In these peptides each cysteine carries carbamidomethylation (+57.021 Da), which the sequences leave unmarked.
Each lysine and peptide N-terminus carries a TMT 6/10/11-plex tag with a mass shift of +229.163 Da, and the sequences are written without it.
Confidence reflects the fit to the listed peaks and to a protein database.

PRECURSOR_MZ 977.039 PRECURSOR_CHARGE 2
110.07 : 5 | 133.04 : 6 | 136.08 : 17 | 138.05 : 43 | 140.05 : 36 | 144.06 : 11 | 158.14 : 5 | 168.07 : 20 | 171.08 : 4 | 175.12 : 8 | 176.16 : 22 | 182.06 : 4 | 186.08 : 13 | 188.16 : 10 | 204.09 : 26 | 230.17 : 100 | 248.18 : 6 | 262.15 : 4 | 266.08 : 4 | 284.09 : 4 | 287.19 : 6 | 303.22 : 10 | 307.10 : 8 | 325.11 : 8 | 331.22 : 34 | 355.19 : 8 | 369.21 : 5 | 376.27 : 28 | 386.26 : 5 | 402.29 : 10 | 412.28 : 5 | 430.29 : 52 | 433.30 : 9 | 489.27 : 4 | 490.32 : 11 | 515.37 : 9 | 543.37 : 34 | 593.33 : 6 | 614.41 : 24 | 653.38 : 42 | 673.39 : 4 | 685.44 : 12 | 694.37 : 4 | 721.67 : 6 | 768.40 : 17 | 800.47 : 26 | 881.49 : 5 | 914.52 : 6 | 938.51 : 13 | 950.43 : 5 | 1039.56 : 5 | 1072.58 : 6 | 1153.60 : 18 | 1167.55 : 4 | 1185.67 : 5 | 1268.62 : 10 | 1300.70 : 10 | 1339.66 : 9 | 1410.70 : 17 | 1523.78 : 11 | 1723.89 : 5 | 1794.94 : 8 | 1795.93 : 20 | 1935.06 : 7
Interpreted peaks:
376.27 y1 +K
490.32 y2 +N
653.38 y3 +Y
768.40 y4 +D
881.49 y5 +I
938.51 y6 +G
1039.56 y7 +T
1153.60 y8 +N
1268.62 y9 +D
1339.66 y10 +A
1410.70 y11 +A
1523.78 y12 +I
331.22 b1 +T
430.29 b2 +V
543.37 b3 +I
614.41 b4 +A
685.44 b5 +A
800.47 b6 +D
914.52 b7 +N
1072.58 b9 +TG
1185.67 b10 +I
1300.70 b11 +D
412.28 b2-H2O
303.22 a1
402.29 a2
515.37 a3
136.08 immonium Y
230.17 tag ion
Possible sequences:
  TVIAADNTGIDYNK	almost certain, 99%
Intensity explained: 61%
Backbone bonds with an ion: 13 of 13
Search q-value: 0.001
Protein match: Tryptophan--tRNA ligase, cytoplasmic (NEMVEDRAFT_v1g217048, A7ST23)
Residues: 13-26
Protein's organism: Nematostella vectensis
Measured neutral mass: 1952.063 Da
Cleavage: one end was not made by the enzyme

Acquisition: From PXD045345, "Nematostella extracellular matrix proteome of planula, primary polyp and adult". Sample species: Nematostella vectensis. Sample details: material: decellularized mesoglea (extracellular matrix). Proteolytic enzyme: trypsin. Spectra were acquired on Q Exactive.